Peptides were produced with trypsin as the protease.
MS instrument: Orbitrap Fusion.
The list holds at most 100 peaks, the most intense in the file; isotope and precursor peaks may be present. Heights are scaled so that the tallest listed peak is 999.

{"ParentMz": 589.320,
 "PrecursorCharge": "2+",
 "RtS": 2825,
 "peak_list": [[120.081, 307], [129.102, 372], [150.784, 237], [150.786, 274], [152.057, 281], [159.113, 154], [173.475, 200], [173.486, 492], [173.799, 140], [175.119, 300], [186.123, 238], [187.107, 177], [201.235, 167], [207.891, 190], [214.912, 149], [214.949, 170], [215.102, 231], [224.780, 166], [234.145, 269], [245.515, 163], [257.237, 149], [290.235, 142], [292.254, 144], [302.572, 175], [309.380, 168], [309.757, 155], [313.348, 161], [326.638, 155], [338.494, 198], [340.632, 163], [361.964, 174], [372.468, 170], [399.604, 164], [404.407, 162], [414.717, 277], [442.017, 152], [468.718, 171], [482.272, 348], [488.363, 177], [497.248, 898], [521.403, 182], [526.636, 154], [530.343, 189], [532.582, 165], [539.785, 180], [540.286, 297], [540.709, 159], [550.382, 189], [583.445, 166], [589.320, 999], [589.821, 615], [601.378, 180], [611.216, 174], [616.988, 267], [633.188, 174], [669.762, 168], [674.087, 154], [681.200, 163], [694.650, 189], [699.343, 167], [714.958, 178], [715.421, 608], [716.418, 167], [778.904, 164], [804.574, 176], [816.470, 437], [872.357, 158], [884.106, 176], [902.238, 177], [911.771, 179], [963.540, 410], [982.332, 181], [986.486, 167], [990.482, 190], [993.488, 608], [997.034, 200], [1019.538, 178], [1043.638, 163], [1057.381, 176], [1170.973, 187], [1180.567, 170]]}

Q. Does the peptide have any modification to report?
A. No, none.

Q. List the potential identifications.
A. VDFTNANLKR, 99%

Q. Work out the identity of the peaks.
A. {"589.320": "p++", "589.821": "p++ M+1", "715.421": "y6", "816.470": "y7", "963.540": "y8", "482.272": "y8++", "120.081": "imm F", "175.119": "y1", "215.102": "b2", "530.343": "y4", "601.378": "y5", "539.785": "y9++", "187.107": "a2", "986.486": "b9-NH3", "716.418": "y6 M+1"}